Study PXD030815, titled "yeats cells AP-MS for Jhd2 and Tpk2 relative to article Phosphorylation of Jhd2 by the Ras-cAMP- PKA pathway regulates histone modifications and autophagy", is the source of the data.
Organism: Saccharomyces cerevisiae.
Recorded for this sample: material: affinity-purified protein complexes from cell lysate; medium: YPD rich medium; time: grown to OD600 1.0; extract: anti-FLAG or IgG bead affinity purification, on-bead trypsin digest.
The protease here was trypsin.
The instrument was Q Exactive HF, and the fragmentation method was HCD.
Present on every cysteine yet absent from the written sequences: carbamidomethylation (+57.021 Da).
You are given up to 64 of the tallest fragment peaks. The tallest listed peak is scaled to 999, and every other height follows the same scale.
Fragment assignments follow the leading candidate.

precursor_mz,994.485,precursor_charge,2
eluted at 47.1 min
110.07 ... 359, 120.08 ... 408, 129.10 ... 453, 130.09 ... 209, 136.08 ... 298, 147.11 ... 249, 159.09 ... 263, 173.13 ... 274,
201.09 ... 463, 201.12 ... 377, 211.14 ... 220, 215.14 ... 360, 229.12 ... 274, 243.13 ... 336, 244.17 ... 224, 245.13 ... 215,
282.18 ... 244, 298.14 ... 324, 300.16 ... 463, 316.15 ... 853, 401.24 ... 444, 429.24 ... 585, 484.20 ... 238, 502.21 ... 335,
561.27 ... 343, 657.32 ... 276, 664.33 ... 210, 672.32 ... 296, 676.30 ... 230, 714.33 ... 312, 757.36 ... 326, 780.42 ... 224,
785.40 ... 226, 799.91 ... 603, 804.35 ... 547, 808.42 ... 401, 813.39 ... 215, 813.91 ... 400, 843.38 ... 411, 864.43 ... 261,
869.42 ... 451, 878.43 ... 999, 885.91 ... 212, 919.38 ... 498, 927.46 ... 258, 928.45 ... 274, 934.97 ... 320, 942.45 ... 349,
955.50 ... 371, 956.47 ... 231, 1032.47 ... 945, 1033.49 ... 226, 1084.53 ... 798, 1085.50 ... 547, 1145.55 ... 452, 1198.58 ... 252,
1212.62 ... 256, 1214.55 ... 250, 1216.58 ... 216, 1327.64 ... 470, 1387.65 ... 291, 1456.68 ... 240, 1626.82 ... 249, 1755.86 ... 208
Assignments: 110.07 is immonium H, 120.08 is immonium F, 173.13 is a2, 201.12 is b2, 215.14 is y2-18, 229.12 is DL internal, 243.13 is IE internal, 298.14 is b3-18, 300.16 is EGL internal, 316.15 is b3, 429.24 is b4, 502.21 is EKDE internal, 664.33 is b11^2, 757.36 is b13^2, 780.42 is a7, 808.42 is b7, 813.91 is b14^2, 869.42 is b15-18^2, 878.43 is b15^2, 885.91 is y15-17^2, 934.97 is b16^2, 955.50 is b8, 1033.49 is y9, 1084.53 is b9, 1212.62 is b10, 1327.64 is b11, 1456.68 is b12, 1626.82 is b14, 1755.86 is b15
Candidate: LSDLIEHFEKDEGLEIT, probability 0.90
Modifications: none | Molecular formula: C88H138N20O32 | Calculated monoisotopic mass: 1986.9786 Da | Share of listed intensity explained: 49% | Protein's organism: Saccharomyces cerevisiae | Cleavage: one end was not made by the enzyme | Residues the ladder does not order: L1-S2, I5-H7